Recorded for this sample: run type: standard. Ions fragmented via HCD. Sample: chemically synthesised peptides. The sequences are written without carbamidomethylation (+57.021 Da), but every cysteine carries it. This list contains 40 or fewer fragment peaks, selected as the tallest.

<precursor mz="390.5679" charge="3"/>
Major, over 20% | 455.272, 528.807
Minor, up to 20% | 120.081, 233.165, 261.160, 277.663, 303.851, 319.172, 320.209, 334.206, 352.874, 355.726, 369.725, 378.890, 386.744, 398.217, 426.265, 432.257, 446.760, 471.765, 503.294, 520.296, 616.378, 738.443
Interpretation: IFHRLALGSR
Posterior probability: 99%
Could also be: none
PTMs: none | Matched intensity: 98% | Bond coverage: 7 of 9
Peak labels: imm(F) 120.081 | a2 233.165 | b2 261.160 | b4^2+ 277.663 | y8^3+ 303.851 | y3 319.172 | b5^2+ 334.206 | y9^3+ 352.874 | b6^2+ 369.725 | y7^2+ 386.744 | b3 398.217 | b7^2+ 426.265 | y4 432.257 | y8-NH3^2+ 446.760 | y8^2+ 455.272 | y5 503.294 | y9-NH3^2+ 520.296 | y9^2+ 528.807 | y6 616.378 | b6 738.443